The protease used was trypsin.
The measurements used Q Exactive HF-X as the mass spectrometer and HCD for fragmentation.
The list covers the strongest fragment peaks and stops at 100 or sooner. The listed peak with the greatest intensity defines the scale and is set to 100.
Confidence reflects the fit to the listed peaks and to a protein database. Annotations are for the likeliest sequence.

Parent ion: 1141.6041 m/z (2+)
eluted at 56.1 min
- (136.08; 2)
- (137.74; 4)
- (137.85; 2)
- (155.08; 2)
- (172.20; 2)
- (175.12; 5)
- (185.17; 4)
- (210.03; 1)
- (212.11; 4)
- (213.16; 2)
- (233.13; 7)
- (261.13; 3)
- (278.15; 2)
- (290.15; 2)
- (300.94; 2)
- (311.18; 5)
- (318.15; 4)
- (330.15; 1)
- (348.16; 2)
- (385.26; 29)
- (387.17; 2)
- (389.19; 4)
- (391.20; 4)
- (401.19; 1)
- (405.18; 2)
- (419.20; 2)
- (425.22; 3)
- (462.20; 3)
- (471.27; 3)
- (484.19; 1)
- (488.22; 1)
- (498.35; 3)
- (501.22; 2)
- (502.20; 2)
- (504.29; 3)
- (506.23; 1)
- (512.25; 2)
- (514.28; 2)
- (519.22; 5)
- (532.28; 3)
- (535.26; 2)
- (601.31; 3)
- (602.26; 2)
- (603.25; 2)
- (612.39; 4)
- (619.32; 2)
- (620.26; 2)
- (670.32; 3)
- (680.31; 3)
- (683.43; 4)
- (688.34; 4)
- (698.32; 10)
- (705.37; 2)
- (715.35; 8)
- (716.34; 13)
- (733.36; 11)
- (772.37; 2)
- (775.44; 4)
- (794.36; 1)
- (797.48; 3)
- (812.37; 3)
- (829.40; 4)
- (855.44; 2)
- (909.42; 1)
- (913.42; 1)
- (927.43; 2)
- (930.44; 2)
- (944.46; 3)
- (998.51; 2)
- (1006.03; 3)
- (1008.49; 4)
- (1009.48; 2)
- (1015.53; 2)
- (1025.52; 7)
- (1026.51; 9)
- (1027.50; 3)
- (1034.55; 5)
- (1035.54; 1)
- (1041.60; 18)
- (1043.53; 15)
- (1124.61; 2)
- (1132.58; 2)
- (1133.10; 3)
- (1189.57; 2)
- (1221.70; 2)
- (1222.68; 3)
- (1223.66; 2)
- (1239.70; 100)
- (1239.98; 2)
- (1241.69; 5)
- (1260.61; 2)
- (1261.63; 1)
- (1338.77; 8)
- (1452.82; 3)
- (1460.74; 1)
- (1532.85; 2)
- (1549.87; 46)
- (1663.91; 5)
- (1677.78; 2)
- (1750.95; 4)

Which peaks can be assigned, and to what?
1239.70	y11
1549.87	y14
385.26	y3
1041.60	y9
1043.53	b10
716.34	b7-NH3
733.36	b7
1026.51	b10-NH3
715.35	b7-H2O
1338.77	y12
1025.52	b10-H2O
233.13	PY-CO internal
311.18	PNV internal
1663.91	y15
175.12	y1
1034.55	y19^2
318.15	GPY internal
775.44	y14^2
212.11	NP internal
612.39	y5
683.43	y6
1750.95	y16
532.28	b5
462.20	PYSN internal
601.31	b6-H2O
797.48	y7
1133.10	precursor-NH3^2
498.35	y4
1452.82	y13
261.13	PY internal
504.29	a5
1222.68	y11-NH3
425.22	NPNV internal
1006.03	y18^2
944.46	b9
927.43	b9-NH3
136.08	immonium Y
514.28	b5-H2O
419.20	TGPY internal
619.32	b6
1532.85	y14-NH3
705.37	a7
1015.53	a10
405.18	GPYS internal
348.16	PYS internal
1221.70	y11-H2O
155.08	GP internal
330.15	PYS-H2O internal

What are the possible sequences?
1. LTGPYSNPNVPTPFNANIPLR (confidence 90%)

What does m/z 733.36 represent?
The peak at m/z 733.36 belongs to b7, i.e. the first 7 residues (LTGPYSN), charge 1+.